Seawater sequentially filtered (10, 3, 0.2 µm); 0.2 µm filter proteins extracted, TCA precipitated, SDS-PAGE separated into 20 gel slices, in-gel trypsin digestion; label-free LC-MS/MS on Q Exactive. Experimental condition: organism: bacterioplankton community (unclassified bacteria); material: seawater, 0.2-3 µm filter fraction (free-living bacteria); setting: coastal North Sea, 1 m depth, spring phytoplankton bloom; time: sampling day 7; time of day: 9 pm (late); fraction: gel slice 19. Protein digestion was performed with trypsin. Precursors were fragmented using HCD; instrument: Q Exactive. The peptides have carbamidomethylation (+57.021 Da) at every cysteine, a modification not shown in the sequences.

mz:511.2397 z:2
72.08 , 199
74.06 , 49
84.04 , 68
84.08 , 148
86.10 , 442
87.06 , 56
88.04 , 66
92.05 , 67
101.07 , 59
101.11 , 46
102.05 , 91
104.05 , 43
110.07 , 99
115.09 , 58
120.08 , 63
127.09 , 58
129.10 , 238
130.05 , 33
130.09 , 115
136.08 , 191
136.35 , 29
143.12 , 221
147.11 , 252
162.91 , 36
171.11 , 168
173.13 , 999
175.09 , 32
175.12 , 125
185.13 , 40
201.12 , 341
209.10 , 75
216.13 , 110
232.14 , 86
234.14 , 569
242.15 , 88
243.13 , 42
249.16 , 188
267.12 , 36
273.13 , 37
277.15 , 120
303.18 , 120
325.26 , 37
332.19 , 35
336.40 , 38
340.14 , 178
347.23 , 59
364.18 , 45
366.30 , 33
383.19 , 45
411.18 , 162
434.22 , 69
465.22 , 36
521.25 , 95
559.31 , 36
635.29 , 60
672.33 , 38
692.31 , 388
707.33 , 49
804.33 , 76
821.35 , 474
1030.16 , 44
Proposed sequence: TVEGNSMAGR (confidence 90%)
Formula: C39H68N14O16S; Monoisotopic mass: 1020.4658 Da; Share of listed intensity explained: 44%; Cleavages seen: 8 of 9; Neutral mass: 1020.465 Da
Ions assigned:
| m/z | ion |
|---|---|
| 72.08 | V immonium |
| 74.06 | a1 |
| 84.04 | E-18 immonium |
| 87.06 | N immonium |
| 102.05 | E immonium |
| 104.05 | M immonium |
| 173.13 | a2 |
| 175.12 | y1 |
| 201.12 | b2 |
| 232.14 | y2 |
| 303.18 | y3 |
| 411.18 | y8^2 |
| 434.22 | y4 |
| 521.25 | y5 |
| 635.29 | y6 |
| 692.31 | y7 |
| 804.33 | y8-17 |
| 821.35 | y8 |